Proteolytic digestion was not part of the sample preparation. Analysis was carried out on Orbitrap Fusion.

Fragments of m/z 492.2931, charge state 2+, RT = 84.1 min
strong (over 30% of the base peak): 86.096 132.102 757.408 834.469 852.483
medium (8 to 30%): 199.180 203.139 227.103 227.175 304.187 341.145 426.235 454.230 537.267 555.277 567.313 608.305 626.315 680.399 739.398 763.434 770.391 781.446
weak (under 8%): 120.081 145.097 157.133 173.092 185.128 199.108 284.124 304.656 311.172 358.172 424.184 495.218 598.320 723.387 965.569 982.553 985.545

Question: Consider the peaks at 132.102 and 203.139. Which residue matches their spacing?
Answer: The gap is 71.037, which matches alanine (A), residue mass 71.037.

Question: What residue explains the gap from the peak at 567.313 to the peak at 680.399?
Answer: That is a gap of 113.086, so it matches leucine or isoleucine (L/I) (residue mass 113.084).

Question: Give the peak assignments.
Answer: 132.102 (y1 +I) | 203.139 (y2 +A) | 304.187 (y3 +T) | 757.408 (y8) | 227.175 (b2 +LL) | 567.313 (b6) | 680.399 (b7 +I) | 781.446 (b8 +T) | 852.483 (b9 +A) | 185.128 (y2-H2O) | 739.398 (y8-H2O) | 763.434 (b8-H2O) | 834.469 (b9-H2O) | 199.180 (a2) | 145.097 (int TA-CO) | 173.092 (int TA) | 199.108 (int PE-CO) | 227.103 (int PE) | 284.124 (int PEG) | 341.145 (int PEGG) | 454.230 (int PEGGI) | 555.277 (int PEGGIT) | 86.096 (Imm-L/I)

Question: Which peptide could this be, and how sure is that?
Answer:
  LLPEGGITAI (99%)

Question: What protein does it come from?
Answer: Probable RNA-binding protein 19 (RBM19, Q9Y4C8), residues 617 to 626.

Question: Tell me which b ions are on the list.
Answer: b2, b6, b7, b8 and b9.